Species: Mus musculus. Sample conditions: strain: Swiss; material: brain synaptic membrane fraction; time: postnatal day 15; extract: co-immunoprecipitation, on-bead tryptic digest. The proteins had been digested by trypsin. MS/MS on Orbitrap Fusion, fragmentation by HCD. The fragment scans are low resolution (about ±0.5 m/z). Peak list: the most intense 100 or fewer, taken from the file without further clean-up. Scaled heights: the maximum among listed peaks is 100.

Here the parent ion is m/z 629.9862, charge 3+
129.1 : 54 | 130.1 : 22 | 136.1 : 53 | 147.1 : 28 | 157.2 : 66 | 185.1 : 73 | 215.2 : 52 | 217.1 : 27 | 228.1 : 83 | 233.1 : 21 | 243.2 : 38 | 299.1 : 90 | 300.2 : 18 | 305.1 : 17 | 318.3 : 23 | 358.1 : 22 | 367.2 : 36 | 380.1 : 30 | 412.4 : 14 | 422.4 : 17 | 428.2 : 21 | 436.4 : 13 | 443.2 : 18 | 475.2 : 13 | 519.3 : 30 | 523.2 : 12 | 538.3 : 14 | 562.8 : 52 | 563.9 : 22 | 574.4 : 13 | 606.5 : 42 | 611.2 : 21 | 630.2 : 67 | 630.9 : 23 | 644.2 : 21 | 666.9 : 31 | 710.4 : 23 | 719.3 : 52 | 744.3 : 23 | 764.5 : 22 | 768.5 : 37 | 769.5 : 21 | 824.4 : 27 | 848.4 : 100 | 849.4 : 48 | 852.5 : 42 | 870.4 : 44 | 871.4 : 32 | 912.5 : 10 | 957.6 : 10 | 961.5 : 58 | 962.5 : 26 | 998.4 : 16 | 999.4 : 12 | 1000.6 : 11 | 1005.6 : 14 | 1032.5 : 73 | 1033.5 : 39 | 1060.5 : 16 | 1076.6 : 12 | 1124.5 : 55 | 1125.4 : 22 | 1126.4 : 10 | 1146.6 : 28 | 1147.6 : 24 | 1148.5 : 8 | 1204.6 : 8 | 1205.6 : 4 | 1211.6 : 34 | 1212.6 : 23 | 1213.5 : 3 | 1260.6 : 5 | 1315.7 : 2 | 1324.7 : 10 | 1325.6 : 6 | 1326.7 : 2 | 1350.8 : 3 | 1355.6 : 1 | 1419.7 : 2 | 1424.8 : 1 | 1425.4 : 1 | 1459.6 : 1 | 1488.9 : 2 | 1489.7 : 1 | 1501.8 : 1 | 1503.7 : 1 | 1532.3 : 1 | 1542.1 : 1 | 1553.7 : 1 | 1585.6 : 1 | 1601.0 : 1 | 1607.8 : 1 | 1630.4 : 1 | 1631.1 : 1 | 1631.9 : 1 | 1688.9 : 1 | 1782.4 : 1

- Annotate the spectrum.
  y1 +K = 147.1, y4 +TFK = 523.2, y9 = 1124.5, y9++ = 562.8, y10 +S = 1211.6, y10++ = 606.5, y11 +L = 1324.7, y12++ +Y = 744.3, y14++ +SE = 852.5, b2 +LA = 185.1, b7 = 764.5, y1-H2O = 129.1, a2 = 157.2, y3 or b8-H2O++ = 422.4, immonium Y = 136.1, y9 13C = 1125.4, y10 13C = 1212.6, y11 13C = 1325.6

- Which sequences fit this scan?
  1) LASEYLSPEEM(ox)VTFKK: 0.99

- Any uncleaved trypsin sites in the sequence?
  The enzyme failed to cut after K15, giving a count of 1.

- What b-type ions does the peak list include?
  b2 and b7.

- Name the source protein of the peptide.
  U4/U6.U5 tri-snRNP-associated protein 1 (Sart1, Q9Z315), residues 386 to 401.